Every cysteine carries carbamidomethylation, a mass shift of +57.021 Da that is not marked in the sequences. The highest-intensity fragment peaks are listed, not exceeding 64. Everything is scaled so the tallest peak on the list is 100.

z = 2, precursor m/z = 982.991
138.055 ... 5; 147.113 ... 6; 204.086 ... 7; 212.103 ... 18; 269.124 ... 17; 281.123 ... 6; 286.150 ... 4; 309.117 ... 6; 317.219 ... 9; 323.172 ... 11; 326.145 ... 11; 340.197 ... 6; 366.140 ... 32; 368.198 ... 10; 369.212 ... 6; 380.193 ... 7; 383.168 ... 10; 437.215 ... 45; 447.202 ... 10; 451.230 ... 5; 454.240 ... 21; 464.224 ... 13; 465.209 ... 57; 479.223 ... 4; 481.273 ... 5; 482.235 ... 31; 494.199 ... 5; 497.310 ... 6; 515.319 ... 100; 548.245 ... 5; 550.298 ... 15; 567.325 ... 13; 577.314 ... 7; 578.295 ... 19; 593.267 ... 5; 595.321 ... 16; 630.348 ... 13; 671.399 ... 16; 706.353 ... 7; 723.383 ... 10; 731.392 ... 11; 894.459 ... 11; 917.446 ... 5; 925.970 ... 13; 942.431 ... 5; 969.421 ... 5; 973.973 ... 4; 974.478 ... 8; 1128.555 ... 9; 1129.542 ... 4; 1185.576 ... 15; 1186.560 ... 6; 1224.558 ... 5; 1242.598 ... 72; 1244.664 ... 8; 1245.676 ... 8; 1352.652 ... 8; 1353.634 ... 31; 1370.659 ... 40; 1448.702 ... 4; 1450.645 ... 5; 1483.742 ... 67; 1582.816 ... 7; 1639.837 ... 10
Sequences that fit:
#1 GGPNGVIQGGFSYTDPTGLK (prob. 99%)
Modifications: none | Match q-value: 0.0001 | From protein: Uncharacterized protein (PSYICH_LOCUS825, A0A9P0CBF1) | Residues: 69-88 | Observed mass: 1963.967 Da
Ions assigned:
138.055 ... 5 = n/a; 147.113 ... 6 = y1+; 204.086 ... 7 = n/a; 212.103 ... 18 = b3+; 269.124 ... 17 = GPN internal; 281.123 ... 6 = n/a; 286.150 ... 4 = n/a; 309.117 ... 6 = b4-NH3+; 317.219 ... 9 = y3+; 323.172 ... 11 = n/a; 326.145 ... 11 = b4+; 340.197 ... 6 = n/a; 366.140 ... 32 = b5-NH3+; 368.198 ... 10 = n/a; 369.212 ... 6 = PTGL internal; 380.193 ... 7 = n/a; 383.168 ... 10 = b5+; 437.215 ... 45 = n/a; 447.202 ... 10 = n/a; 451.230 ... 5 = n/a; 454.240 ... 21 = a6+; 464.224 ... 13 = b6-H2O+; 465.209 ... 57 = b6-NH3+; 479.223 ... 4 = n/a; 481.273 ... 5 = PNGVI internal; 482.235 ... 31 = b6+; 494.199 ... 5 = n/a; 497.310 ... 6 = y5-H2O+; 515.319 ... 100 = y5+; 548.245 ... 5 = n/a; 550.298 ... 15 = n/a; 567.325 ... 13 = a7+; 577.314 ... 7 = b7-H2O+; 578.295 ... 19 = b7-NH3+; 593.267 ... 5 = n/a; 595.321 ... 16 = b7+; 630.348 ... 13 = y6+; 671.399 ... 16 = n/a; 706.353 ... 7 = b8-NH3+; 723.383 ... 10 = b8+; 731.392 ... 11 = y7+; 894.459 ... 11 = y8+; 917.446 ... 5 = y18-NH3++; 925.970 ... 13 = y18++; 942.431 ... 5 = n/a; 969.421 ... 5 = n/a; 973.973 ... 4 = parent-H2O++; 974.478 ... 8 = parent-NH3++; 1128.555 ... 9 = y10+; 1129.542 ... 4 = n/a; 1185.576 ... 15 = y11+; 1186.560 ... 6 = n/a; 1224.558 ... 5 = n/a; 1242.598 ... 72 = y12+; 1244.664 ... 8 = n/a; 1245.676 ... 8 = n/a; 1352.652 ... 8 = y13-H2O+; 1353.634 ... 31 = y13-NH3+; 1370.659 ... 40 = y13+; 1448.702 ... 4 = n/a; 1450.645 ... 5 = b15+; 1483.742 ... 67 = y14+; 1582.816 ... 7 = y15+; 1639.837 ... 10 = y16+

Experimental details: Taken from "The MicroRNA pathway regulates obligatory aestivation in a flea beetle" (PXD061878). The biological material was derived from Psylliodes chrysocephalus. Recorded for this sample: material: whole body, adult females (pool of 4). Peptides were generated by digestion with trypsin. Note that the data were acquired on Q Exactive with HCD fragmentation.